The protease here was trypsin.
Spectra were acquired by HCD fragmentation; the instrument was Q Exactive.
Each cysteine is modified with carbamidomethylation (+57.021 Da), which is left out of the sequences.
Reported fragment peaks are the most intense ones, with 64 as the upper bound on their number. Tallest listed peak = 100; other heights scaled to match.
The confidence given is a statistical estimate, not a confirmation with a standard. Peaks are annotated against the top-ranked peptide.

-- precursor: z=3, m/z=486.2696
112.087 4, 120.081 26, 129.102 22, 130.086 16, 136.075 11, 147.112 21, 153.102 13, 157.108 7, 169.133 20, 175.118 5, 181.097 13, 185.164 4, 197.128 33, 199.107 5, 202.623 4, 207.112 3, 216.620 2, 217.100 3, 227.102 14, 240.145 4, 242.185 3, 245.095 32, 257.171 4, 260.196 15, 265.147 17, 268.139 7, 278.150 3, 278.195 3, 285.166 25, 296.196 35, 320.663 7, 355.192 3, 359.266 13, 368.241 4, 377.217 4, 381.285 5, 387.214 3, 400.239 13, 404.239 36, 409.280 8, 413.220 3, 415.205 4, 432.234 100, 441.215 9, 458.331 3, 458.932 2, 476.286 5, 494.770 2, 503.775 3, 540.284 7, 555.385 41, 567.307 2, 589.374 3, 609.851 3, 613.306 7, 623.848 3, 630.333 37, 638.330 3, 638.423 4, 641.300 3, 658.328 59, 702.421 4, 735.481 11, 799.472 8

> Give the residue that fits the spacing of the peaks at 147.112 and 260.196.
A gap of 113.084 fits leucine or isoleucine (L/I), residue mass 113.084.

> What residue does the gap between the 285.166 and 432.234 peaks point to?
Observed 147.068, residue mass 147.068, matched to phenylalanine (F).

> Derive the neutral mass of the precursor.
Mass (neutral) 1455.787 Da, computed as (m/z − 1.00728) × 3.

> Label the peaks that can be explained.
147.11 = y1 +K; 260.20 = y2 +L; 359.27 = y3 +V; 458.33 = y4 +V; 555.39 = y5 +P; 278.20 = y5(2+); 702.42 = y6 +M[Oxidation]; 799.47 = y7 +P; 400.24 = y7(2+); 285.17 = b2 +RQ; 432.23 = b3 +F; 216.62 = b3(2+); 265.15 = b4(2+) +P; 658.33 = b5 +E; 129.10 = y1-H2O; 130.09 = y1-NH3; 242.19 = y2-H2O; 638.42 = y6-CH4SO; 368.24 = y7-CH4SO(2+); 268.14 = b2-NH3; 415.21 = b3-NH3; 641.30 = b5-NH3; 320.66 = b5-H2O(2+); 257.17 = a2; 404.24 = a3; 630.33 = a5; 169.13 = internal PV-CO; 197.13 = internal PV; 199.11 = internal PE-CO; 217.10 = internal PM[Oxidation]-CO; 227.10 = internal PE; 245.10 = internal PM[Oxidation]; 296.20 = internal PVV; 409.28 = internal PVVL; 441.22 = internal PM[Oxidation]PV; 540.28 = internal PM[Oxidation]PVV; 112.09 = Imm-R-NH3; 120.08 = Imm-F

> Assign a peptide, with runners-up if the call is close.
  RQFPEPM[Oxidation]PVVLK 0.98

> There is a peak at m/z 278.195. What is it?
m/z 278.195 is assigned as y5(2+), that is, the last 5 residues (PVVLK), charge 2+.